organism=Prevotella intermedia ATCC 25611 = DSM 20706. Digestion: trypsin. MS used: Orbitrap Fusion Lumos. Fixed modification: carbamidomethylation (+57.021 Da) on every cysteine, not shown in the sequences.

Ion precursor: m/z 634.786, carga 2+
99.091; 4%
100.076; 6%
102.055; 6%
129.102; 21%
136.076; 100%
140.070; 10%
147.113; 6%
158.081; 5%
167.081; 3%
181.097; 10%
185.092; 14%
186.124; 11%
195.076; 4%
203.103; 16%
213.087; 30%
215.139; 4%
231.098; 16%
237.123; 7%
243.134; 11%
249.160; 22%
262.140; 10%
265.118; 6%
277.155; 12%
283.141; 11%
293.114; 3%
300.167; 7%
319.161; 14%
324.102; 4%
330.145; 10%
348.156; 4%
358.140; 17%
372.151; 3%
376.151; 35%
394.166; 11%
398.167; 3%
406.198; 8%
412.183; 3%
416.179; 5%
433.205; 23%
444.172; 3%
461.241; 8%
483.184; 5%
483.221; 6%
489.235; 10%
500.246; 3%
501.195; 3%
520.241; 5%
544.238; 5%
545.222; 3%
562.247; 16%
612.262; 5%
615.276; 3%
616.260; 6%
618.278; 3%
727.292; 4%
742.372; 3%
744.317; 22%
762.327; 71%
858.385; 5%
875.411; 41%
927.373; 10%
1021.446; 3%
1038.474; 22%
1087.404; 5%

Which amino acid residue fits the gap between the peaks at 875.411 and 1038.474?
Difference 163.063, in line with tyrosine (Y) (residue mass 163.063).

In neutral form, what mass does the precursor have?
1267.557 Da; that is (m/z − 1.00728) times 2.

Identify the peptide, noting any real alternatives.
ETYLEAENGKD, very strong, 99%

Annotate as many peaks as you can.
[(136.076, "imm Y"), (762.327, "y7"), (875.411, "y8"), (376.151, "b3-H2O"), (213.087, "b2-H2O"), (433.205, "y4"), (1038.474, "y9"), (744.317, "y7-H2O"), (249.160, "int(YL-CO)"), (562.247, "y5"), (231.098, "b2"), (203.103, "a2"), (319.161, "y3"), (277.155, "int(YL)"), (243.134, "int(LE)"), (186.124, "int(GK)"), (489.235, "b4-H2O"), (262.140, "y2"), (406.198, "int(YLE)"), (300.167, "int(NGK)"), (237.123, "int(TY-CO)"), (102.055, "a1"), (616.260, "y6-NH3"), (265.118, "int(TY)"), (544.238, "y5-H2O"), (858.385, "y8-NH3"), (416.179, "y4-NH3"), (215.139, "int(LE-CO)"), (545.222, "y5-NH3"), (615.276, "y6-H2O"), (444.172, "int(EAEN)"), (372.151, "int(AENG)"), (1021.446, "y9-NH3"), (618.278, "b5-H2O")]

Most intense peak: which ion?
The ion at m/z 136.076 is imm Y, corresponding to the immonium ion of tyrosine.

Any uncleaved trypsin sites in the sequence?
It contains 1, located after K10.

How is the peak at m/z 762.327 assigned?
You are looking at y7 at m/z 762.327, which corresponds to the last 7 residues (EAENGKD), charge 1+.